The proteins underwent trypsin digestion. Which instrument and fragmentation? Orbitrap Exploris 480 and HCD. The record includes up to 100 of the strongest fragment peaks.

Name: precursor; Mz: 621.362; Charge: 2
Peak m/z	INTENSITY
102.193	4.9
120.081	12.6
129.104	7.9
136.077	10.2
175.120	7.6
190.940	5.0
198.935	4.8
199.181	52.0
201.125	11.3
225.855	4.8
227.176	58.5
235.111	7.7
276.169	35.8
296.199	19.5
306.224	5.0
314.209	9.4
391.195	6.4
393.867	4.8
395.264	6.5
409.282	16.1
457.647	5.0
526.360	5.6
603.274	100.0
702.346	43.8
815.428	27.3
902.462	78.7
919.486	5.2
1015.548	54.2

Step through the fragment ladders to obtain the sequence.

The precursor at m/z 621.362, charge 2+, has a neutral mass of 1240.709 Da.

Start at 19.018 (water plus a proton) and follow the y series from the C-terminus:
y1 175.120: +156.102 = R
y2 276.169: +101.049 = T
y3 391.195: +115.026 = D
y5 603.274: +212.079 = possibly D + P
y6 702.346: +99.072 = V
y7 815.428: +113.082 = L/I
y8 902.462: +87.034 = S
y9 1015.548: +113.086 = L/I
The gap from the last y ion to the whole peptide (MH+) is 226.17, which corresponds to possibly L/I + L/I

Partial sequence: {226.17}LSLV{212.079}DTR. Leu and Ile weigh the same, so both are written L.

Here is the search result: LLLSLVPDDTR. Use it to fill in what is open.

226.17 = LL (calculated 226.168)
212.079 = PD (calculated 212.080)
Total: 1240.703 Da calculated, 1240.709 Da from the precursor.

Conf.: almost certain, 99%
Ion assignments: 175.120: y1+ | 199.181: a2+ | 201.125: int(LS) | 227.176: b2+ | 276.169: y2+ | 296.199: int(LLS-H2O) | 314.209: int(LLS) | 391.195: y3+ | 409.282: b4-H2O+ | 603.274: y5+ | 702.346: y6+ | 815.428: y7+ | 902.462: y8+ | 1015.548: y9+